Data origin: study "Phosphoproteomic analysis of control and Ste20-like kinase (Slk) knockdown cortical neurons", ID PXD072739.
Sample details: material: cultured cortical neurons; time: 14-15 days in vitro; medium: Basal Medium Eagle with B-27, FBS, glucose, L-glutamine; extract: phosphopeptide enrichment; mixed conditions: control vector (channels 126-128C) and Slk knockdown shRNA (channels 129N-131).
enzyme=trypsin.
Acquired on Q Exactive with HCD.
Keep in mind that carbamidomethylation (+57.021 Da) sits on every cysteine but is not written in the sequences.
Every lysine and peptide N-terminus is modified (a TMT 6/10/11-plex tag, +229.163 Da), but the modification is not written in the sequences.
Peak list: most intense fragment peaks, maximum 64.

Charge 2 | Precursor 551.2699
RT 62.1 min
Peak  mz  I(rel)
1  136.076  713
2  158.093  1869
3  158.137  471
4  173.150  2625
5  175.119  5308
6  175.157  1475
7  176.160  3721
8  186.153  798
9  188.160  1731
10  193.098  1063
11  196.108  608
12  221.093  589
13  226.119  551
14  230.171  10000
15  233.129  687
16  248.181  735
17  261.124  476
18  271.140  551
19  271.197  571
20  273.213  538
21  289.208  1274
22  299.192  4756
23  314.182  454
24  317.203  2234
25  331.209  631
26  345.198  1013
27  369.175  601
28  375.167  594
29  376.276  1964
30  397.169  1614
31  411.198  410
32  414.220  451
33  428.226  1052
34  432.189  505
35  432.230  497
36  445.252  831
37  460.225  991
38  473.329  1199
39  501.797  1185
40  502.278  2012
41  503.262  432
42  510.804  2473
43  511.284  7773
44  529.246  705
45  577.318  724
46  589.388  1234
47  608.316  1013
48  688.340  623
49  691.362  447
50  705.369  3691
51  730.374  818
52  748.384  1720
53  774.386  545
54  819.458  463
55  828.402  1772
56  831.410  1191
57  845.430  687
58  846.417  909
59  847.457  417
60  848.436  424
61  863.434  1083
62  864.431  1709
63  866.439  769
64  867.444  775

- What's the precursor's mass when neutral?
  The expression (m/z − 1.00728) × 2 evaluates to 1100.525 Da.

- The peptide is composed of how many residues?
  It contains 7 residues.

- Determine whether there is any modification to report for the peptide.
  Yes, the peptide bears phosphorylation on S1.

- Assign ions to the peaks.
  175.119,y1
331.209,y3
445.252,y4
608.316,y5
705.369,y6
397.169,b1
158.093,y1-NH3
314.182,y3-NH3
428.226,y4-NH3
688.340,y6-NH3
730.374,b5-H3PO4
369.175,a1
502.278,precursor-H3PO4++
271.140,int NGV
375.167,int PYN
432.189,int PYNG
136.076,imm Y
230.171,cleaved tag

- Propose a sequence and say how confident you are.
  S(ph)PYNGVR
P(correct): 99%

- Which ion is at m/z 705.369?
  The ion y6 accounts for m/z 705.369: the last 6 residues (PYNGVR), charge 1+.

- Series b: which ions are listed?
  b1.

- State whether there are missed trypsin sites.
  None present.

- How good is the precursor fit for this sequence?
  The calculated m/z comes out at 551.2682, for an error of +3.1 ppm.